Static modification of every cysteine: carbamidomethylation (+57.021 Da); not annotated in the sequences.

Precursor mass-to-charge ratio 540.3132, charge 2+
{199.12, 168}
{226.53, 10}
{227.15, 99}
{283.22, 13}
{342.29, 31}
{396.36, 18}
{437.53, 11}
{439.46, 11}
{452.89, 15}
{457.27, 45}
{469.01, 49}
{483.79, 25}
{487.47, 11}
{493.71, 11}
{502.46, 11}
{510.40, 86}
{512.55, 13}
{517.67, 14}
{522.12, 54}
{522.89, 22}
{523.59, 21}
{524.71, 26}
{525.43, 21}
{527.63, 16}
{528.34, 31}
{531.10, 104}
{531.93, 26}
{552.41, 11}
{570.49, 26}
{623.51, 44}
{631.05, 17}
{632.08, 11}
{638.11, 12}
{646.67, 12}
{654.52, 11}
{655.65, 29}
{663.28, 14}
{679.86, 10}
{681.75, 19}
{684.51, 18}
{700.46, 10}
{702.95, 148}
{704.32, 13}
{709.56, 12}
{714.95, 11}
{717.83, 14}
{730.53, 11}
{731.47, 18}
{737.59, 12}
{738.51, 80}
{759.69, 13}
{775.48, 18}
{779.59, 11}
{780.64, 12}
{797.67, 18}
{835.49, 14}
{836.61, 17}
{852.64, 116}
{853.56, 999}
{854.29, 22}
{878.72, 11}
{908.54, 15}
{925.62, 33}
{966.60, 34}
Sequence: LIDDINLQK(+8.01)
Probability correct: 0.99
Close rivals: none close
PTMs: a heavy SILAC label on K9; Mass error: +0.4 ppm; Backbone bonds with an ion: 6 of 8; Order not fixed by the main ion series: N6-Q8
Assigned peaks: y7 = 853.56; a2 = 199.12; prec-H2O²⁺ = 531.10; b2 = 227.15; y4 = 510.40; y6 = 738.51; b4 = 457.27; y5 = 623.51; y8 = 966.60; b8 = 925.62; b3 = 342.29; b5 = 570.49; y8²⁺ = 483.79

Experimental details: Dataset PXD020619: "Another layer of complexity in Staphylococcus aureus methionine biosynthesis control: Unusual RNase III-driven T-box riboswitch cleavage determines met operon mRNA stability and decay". The origin of the sample is Staphylococcus aureus subsp. aureus str. Newman. Enzyme used for proteolysis: trypsin. Fragmentation was done with CID. Fragment masses are of low resolution, good to about 0.5 m/z.